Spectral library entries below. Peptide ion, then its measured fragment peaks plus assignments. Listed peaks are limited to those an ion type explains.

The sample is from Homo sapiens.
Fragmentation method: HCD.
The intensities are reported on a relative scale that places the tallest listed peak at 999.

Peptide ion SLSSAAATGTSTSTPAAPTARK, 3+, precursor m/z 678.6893
129.10 <213> "y1-H2O", 130.09 <96> "y1-NH3", 147.11 <204> "y1",
173.13 <999> "a2", 201.12 <419> "b2", 230.11 <31> "SAA internal",
270.15 <38> "b3-H2O", 286.14 <38> "STP internal", 288.16 <46> "b3",
428.22 <43> "b5-H2O", 572.35 <291> "y5", 643.39 <85> "y6",
673.35 <83> "y14^2", 723.89 <43> "y15^2", 759.40 <110> "y16^2",
759.90 <120> "y16^2 13C", 794.92 <153> "y17^2", 811.48 <408> "y8",
830.43 <40> "y18^2", 873.94 <41> "y19^2", 908.47 <69> "y20-H2O^2",
912.52 <84> "y9", 917.47 <207> "y20^2", 999.56 <38> "y10",
1187.65 <47> "y12"
Probability correct: 99%

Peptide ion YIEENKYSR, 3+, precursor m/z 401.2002
102.06 <148> "E immonium", 112.09 <21> "R-NH3 immonium", 136.08 <999> "Y immonium",
158.09 <18> "y1-NH3", 175.12 <138> "y1", 215.14 <77> "IE-CO internal",
231.10 <23> "EE-CO internal", 241.08 <47> "EE-H2O internal", 243.13 <60> "IE internal",
249.16 <216> "a2", 259.09 <25> "EE internal", 262.15 <149> "y2",
277.16 <48> "b2", 334.18 <50> "y5^2", 389.69 <104> "y6-H2O^2",
398.70 <13> "y6^2", 425.21 <261> "y3", 454.22 <217> "y7-H2O^2",
463.22 <86> "y7^2", 519.76 <43> "y8^2", 536.28 <16> "y4-NH3",
553.31 <55> "y4", 667.35 <87> "y5", 796.39 <96> "y6",
925.44 <22> "y7"
Probability correct: 99%